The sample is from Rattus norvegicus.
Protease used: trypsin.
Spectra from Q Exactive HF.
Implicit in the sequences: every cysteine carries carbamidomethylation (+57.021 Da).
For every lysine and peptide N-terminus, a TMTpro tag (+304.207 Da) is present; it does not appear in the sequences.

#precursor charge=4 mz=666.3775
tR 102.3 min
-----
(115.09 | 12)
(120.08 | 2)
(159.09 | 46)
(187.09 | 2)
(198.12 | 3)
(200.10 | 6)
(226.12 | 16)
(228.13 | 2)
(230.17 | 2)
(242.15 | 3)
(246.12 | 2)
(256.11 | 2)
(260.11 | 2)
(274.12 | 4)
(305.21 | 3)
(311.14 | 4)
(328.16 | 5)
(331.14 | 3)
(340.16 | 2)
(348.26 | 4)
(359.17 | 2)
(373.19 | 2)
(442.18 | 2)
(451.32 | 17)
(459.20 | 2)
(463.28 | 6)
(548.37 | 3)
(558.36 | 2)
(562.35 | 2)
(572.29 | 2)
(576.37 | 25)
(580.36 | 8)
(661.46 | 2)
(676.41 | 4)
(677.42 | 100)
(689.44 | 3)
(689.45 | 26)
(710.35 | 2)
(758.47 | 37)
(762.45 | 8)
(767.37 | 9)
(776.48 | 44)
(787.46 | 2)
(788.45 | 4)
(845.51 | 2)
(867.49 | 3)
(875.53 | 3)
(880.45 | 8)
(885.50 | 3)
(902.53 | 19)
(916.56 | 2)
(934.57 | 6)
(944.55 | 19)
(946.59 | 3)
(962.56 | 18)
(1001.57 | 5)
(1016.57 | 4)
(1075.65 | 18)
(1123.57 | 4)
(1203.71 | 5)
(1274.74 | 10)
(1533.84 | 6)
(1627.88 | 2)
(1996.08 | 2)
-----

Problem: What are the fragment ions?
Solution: {"y1 +K": 451.32, "y2 +E": 580.36, "y3 +P": 677.42, "y5 +PQ": 902.53, "y6 +N": 1016.57, "b2 +GT": 463.28, "b3 +L": 576.37, "b4 +L": 689.45, "b5 +S": 776.48, "b6 +W": 962.56, "b7 +L": 1075.65, "b8 +Q": 1203.71, "b9 +A": 1274.74, "b11 +QM": 1533.84, "y2-H2O": 562.35, "y4-H2O": 787.46, "y4-NH3": 788.45, "y5-NH3": 885.50, "b3-H2O": 558.36, "b5-H2O": 758.47, "b6-H2O": 944.55, "a3": 548.37, "a4": 661.46, "a6": 934.57, "internal PQ-CO": 198.12, "internal QA": 200.10, "internal PQ": 226.12, "internal LN": 228.13, "internal LQ": 242.15, "internal SW-CO": 246.12, "internal SW-H2O": 256.11, "internal QM": 260.11, "internal SW": 274.12, "internal QAQ": 328.16, "internal AQM": 331.14, "internal NPQ": 340.16, "internal MLN": 359.17, "internal QML": 373.19, "internal QAQM": 459.20, "Imm-W": 159.09, "whole tag": 305.21}

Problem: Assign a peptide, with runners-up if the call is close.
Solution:
#1 GTLLSWLQAQMLNPQPEK: 99%

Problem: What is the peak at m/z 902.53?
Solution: m/z 902.53 is y5: the last 5 residues (PQPEK), charge 1+.

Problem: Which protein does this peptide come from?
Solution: Exportin-T (Xpot, A0A8I5ZT11), residues 81 to 98; the same sequence is also encoded elsewhere (other genes: 1).